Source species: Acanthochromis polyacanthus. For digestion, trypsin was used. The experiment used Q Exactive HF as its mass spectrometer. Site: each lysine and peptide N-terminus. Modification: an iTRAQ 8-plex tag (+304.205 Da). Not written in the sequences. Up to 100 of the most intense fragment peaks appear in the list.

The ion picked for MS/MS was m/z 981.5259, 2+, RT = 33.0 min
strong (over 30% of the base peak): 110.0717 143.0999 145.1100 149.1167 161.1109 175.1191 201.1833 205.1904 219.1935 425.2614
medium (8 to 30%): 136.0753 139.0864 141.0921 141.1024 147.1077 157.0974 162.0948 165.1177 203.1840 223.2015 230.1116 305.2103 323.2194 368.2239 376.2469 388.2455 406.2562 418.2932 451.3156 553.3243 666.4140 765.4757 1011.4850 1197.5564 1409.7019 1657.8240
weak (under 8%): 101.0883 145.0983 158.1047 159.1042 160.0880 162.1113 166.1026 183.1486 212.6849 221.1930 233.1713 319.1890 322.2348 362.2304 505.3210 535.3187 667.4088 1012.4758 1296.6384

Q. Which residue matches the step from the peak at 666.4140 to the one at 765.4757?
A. The gap is 99.0617, which matches valine (V), residue mass 99.0684.

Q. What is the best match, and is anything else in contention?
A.
#1 TFLVWVNEEDHLR (confidence 99%)

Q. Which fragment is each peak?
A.
175.12 → y1+
425.26 → y3+
1011.49 → y8+
1197.56 → y9+
1296.64 → y10+
1409.70 → y11+
406.26 → b1+
553.32 → b2+
666.41 → b3+
765.48 → b4+
535.32 → b2-H2O+
1657.82 → b11-NH3+
110.07 → imm. H
305.21 → intact tag